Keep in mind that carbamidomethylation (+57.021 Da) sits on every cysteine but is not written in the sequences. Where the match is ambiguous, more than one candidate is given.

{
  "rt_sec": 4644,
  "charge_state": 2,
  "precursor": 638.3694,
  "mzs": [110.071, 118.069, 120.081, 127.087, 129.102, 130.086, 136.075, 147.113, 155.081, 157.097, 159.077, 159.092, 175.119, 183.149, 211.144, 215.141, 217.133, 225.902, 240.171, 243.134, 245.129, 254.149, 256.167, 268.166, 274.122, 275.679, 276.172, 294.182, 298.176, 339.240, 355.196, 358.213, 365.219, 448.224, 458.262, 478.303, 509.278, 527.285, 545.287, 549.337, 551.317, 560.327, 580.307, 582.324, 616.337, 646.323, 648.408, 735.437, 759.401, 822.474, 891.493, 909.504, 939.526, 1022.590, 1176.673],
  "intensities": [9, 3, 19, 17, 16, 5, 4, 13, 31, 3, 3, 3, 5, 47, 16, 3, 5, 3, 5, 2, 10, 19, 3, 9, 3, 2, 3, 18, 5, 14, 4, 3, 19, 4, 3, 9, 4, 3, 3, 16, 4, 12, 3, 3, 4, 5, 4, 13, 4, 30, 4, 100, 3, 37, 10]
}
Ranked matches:
1. VGPLSSSVALAFK [0.99]
Calculated mass: 1274.7234 Da
Explained intensity: 81%
Backbone bonds with an ion: 12 of 12
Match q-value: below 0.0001
Protein match: Uncharacterized protein (A0A3Q7F104)
Taxon: Solanum lycopersicum
Residues the ladder does not order: none
What each peak is:
mz,ion
120.08,imm. F
127.09,GP-CO internal
129.10,a2
130.09,y1-NH3
147.11,y1
155.08,GP internal
157.10,b2
183.15,PL-CO internal
211.14,PL internal
254.15,b3
256.17,ALA internal
268.17,GPL internal
276.17,y2-H2O
294.18,y2
298.18,PLS internal
355.20,GPLS internal
365.22,y3
478.30,y4
549.34,y5
551.32,y11-H2O 2+
560.33,y11 2+
648.41,y6
735.44,y7
822.47,y8
891.49,y9-H2O
909.50,y9
1022.59,y10
1176.67,y12

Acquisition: The biological source of the sample is Solanum lycopersicum. Protease for the digest: trypsin. MS used: Q Exactive.